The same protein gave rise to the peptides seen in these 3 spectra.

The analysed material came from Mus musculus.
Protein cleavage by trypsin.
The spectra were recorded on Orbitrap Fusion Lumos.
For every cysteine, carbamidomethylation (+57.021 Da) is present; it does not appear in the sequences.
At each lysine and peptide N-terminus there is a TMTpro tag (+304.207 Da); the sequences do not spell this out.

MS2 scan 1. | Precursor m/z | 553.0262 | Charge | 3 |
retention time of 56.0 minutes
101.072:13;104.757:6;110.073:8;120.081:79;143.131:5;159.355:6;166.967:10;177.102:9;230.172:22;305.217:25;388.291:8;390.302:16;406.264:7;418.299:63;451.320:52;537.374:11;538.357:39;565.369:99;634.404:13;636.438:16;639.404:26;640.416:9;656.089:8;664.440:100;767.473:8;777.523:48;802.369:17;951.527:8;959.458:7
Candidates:
1. LFVLLQTSK [99%]
Matched peaks:
* 101.07 = Q immonium
* 120.08 = F immonium
* 305.22 = whole tag
* 390.30 = a1
* 418.30 = b1
* 451.32 = y1
* 537.37 = a2
* 538.36 = y2
* 565.37 = b2
* 636.44 = a3
* 639.40 = y3
* 664.44 = b3
* 767.47 = y4
* 777.52 = b4

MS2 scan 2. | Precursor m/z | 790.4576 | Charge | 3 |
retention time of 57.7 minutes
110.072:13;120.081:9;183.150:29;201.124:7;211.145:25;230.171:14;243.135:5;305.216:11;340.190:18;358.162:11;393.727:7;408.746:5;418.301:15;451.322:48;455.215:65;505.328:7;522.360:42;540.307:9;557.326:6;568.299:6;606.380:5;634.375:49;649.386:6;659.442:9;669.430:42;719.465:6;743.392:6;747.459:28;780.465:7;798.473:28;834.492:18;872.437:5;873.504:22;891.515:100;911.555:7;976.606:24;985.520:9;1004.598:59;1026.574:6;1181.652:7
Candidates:
1. LSEISGIPLEDIEFAK [99%]
Matched peaks:
* 120.08 = F immonium
* 183.15 = IP-CO internal
* 201.12 = IS internal
* 211.15 = IP internal
* 243.14 = EI internal
* 305.22 = whole tag
* 340.19 = PLE internal
* 358.16 = LED internal
* 418.30 = b1
* 451.32 = y1
* 455.22 = PLED internal
* 505.33 = b2
* 522.36 = y2
* 568.30 = PLEDI internal
* 606.38 = a3
* 634.38 = b3
* 669.43 = y3
* 719.47 = a4
* 747.46 = b4
* 780.47 = y4-H2O
* 798.47 = y4
* 834.49 = b5
* 873.50 = b6-H2O
* 891.52 = b6
* 911.56 = y5
* 976.61 = a7
* 1004.60 = b7
* 1026.57 = y6

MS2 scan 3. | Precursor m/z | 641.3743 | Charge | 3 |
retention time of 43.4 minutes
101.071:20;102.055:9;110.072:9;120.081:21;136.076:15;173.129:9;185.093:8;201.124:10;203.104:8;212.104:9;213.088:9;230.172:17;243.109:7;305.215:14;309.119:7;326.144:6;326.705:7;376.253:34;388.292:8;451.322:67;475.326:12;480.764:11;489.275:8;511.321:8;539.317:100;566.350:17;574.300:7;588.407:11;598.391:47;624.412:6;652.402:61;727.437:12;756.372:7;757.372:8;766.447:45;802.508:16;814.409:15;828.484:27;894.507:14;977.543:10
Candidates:
1. AYLNQTVTEFK [90%]
Matched peaks:
* 101.07 = Q immonium
* 102.06 = E immonium
* 120.08 = F immonium
* 136.08 = Y immonium
* 173.13 = TV-CO internal
* 201.12 = TV internal
* 243.11 = NQ internal
* 305.22 = whole tag
* 376.25 = b1
* 451.32 = y1
* 511.32 = a2
* 539.32 = b2
* 598.39 = y2
* 624.41 = a3
* 652.40 = b3
* 727.44 = y3
* 766.45 = b4
* 828.48 = y4
* 894.51 = b5
* 977.54 = b6-H2O

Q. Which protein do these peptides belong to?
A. Ubiquitin carboxyl-terminal hydrolase 47 (Usp47, Q8BY87).

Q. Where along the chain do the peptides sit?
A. LFVLLQTSK (239-247), AYLNQTVTEFK (736-746), LSEISGIPLEDIEFAK (1260-1275).

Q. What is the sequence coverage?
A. The coverage comes to 36 of 1376 residues, or 3%.